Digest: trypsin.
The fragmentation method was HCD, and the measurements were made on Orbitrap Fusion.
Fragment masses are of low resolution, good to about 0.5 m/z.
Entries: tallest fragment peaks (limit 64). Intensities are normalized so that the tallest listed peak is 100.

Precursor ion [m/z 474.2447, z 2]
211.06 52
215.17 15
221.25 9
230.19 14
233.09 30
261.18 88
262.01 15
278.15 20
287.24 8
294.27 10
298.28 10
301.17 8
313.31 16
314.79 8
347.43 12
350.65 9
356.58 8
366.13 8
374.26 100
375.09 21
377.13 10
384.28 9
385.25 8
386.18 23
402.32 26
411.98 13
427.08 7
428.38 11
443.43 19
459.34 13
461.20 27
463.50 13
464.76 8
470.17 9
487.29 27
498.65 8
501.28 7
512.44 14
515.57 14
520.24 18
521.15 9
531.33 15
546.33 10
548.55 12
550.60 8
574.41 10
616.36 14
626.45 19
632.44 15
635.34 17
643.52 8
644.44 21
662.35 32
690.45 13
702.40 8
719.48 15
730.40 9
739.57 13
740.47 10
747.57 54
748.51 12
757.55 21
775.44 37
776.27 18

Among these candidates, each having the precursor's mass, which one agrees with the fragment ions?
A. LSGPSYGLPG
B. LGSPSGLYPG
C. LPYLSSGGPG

It's C: LPYLSSGGPG. Looking at matched b and y ions, we get 4 for A, 2 for B and 8 for C.

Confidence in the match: very strong
Explained peaks: 211.06 is b2; 230.19 is y3; 287.24 is y4; 374.26 is b3 or y5; 459.34 is a4; 461.20 is y6; 487.29 is b4; 574.41 is b5 or y7; 643.52 is b6-H2O; 775.44 is b8; 776.27 is b8 iso1